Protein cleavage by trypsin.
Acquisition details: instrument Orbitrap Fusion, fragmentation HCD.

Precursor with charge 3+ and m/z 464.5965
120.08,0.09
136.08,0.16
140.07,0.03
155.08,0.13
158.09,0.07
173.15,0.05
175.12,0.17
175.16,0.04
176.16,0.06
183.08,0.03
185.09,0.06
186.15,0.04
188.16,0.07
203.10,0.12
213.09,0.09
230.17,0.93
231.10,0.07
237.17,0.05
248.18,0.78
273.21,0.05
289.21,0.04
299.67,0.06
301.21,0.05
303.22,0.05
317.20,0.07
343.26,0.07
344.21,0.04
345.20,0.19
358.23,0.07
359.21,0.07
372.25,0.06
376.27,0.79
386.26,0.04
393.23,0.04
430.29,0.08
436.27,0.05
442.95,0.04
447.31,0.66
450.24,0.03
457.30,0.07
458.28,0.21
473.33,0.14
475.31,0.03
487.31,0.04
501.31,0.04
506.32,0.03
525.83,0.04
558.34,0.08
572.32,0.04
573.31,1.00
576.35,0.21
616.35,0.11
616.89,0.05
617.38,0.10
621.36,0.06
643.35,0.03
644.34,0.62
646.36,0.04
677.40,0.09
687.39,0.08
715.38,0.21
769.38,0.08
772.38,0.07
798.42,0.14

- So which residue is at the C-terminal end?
  K = lysine.

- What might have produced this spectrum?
  [TMT6plex]-DIDAATEAK[TMT6plex]
Certainty: 0.99

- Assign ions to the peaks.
  376.27 y1 +K[TMT6plex] | 447.31 y2 +A | 576.35 y3 +E | 677.40 y4 +T | 345.20 b1 +[TMT6plex]-D | 458.28 b2 +I | 573.31 b3 +D | 644.34 b4 +A | 715.38 b5 +A | 558.34 y3-H2O | 798.42 b6-H2O | 317.20 a1 | 430.29 a2 | 616.35 a4 | 687.39 a5 | 203.10 TE-CO internal | 213.09 TE-H2O internal | 231.10 TE internal | 230.17 cleaved tag

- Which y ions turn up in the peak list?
  y1, y2, y3 and y4.

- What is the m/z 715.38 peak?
  The ion b5 gives the peak at m/z 715.38; it corresponds to the first 5 residues (DIDAA), charge 1+.

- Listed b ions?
  b1, b2, b3, b4 and b5.

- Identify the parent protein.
  Oxysterol-binding protein-related protein 9 (OSBPL9, Q96SU4), residues 680 to 688.